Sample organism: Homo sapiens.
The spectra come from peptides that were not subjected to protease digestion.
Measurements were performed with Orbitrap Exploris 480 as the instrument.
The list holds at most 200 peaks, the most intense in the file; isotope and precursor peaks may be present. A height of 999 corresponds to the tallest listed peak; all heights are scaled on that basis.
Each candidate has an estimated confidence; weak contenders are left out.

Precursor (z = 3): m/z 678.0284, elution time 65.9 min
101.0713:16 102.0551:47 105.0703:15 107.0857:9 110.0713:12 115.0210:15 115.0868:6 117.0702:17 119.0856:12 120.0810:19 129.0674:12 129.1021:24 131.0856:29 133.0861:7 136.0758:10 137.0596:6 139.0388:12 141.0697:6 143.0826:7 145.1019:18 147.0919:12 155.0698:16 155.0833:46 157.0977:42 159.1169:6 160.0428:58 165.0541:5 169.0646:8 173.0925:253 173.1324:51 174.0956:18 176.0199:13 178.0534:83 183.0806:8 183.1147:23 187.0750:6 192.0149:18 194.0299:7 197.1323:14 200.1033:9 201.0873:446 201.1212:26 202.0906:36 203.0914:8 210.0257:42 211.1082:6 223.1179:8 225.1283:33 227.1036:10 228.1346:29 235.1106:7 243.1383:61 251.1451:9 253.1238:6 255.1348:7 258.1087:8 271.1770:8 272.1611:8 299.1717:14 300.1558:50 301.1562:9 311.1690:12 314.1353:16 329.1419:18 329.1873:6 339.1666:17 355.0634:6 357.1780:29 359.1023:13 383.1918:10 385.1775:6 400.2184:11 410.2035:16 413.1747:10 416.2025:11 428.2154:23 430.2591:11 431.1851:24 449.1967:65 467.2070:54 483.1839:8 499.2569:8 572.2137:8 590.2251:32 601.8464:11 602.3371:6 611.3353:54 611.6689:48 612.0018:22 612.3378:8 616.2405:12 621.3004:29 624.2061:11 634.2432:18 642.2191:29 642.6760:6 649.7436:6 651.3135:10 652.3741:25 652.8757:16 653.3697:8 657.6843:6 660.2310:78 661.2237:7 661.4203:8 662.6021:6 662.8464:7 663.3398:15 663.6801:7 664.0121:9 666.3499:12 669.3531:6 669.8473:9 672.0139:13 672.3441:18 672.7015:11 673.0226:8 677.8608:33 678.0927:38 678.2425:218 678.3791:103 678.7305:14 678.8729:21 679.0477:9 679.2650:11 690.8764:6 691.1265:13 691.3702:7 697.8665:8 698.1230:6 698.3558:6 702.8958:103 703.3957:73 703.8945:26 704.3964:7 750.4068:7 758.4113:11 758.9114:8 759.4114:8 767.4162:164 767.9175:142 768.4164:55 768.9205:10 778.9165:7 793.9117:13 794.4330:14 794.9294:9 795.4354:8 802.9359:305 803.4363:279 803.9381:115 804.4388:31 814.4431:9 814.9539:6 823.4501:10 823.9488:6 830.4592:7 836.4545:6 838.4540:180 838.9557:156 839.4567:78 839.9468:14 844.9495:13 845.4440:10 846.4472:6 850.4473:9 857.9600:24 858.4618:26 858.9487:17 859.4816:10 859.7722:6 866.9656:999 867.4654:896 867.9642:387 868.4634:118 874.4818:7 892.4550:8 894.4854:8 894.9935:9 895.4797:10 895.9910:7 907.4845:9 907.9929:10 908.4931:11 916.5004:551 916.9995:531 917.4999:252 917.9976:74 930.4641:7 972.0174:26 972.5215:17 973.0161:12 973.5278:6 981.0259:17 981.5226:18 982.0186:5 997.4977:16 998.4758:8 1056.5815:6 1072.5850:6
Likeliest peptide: AEVGAAETTLTELRRTVQS
Confidence: 0.99
Calculated monoisotopic mass: 2031.0596 Da
Share of listed intensity explained: 76%
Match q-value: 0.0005
Taxon: Homo sapiens
Measured neutral mass: 2031.063 Da
Matched peaks:
866.9656	y(16) 2+
867.4654	y(16) 2+ iso1
916.5004	y(17) 2+
916.9995	y(17) 2+ iso1
201.0873	b(2)
867.9642	y(16) 2+ iso2
802.9359	y(14) 2+
803.4363	y(14) 2+ iso1
173.0925	a(2)
917.4999	y(17) 2+ iso2
838.4540	y(15) 2+
767.4162	y(13) 2+
838.9557	y(15) 2+ iso1
767.9175	y(13) 2+ iso1
868.4634	y(16) 2+ iso3
803.9381	y(14) 2+ iso2
702.8958	y(12) 2+
839.4567	y(15) 2+ iso2
917.9976	y(17) 2+ iso3
703.3957	y(12) 2+ iso1
768.4164	y(13) 2+ iso2
611.3353	y(17) 3+
300.1558	b(3)
611.6689	y(17) 3+ iso1
102.0551	immonium E
157.0977	internal VG
202.0906	b(2) iso1
804.4388	y(14) 2+ iso3
228.1346	internal VQ
357.1780	b(4)
703.8945	y(12) 2+ iso2
858.4618	y(16)-H2O 2+ iso1
972.0174	y(18)-H2O 2+
652.3741	y(11) 2+
857.9600	y(16)-H2O 2+
129.1021	internal VG-CO
428.2154	b(5)
612.0018	y(17) 3+ iso2
174.0956	a(2) iso1
981.5226	y(18) 2+ iso1
339.1666	b(4)-H2O
981.0259	y(18) 2+
972.5215	y(18)-H2O 2+ iso1
652.8757	y(11) 2+ iso1
101.0713	immonium Q
410.2035	b(5)-H2O
299.1717	internal VGAA
973.0161	y(18)-H2O 2+ iso2
129.0674	internal GA
758.4113	y(13)-H2O 2+
430.2591	y(7) 2+
400.2184	a(5)
601.8464	y(10) 2+
768.9205	y(13) 2+ iso3
850.4473	b(16) 2+
301.1562	b(3) iso1
200.1033	internal GAA
759.4114	y(13)-H2O 2+ iso2
758.9114	y(13)-H2O 2+ iso1
612.3378	y(17) 3+ iso3
499.2569	b(6)
272.1611	a(3)
203.0914	b(2) iso2
143.0826	internal AA
704.3964	y(12) 2+ iso3
115.0868	internal AA-CO
1072.5850	y(9)-NH3
982.0186	y(18) 2+ iso2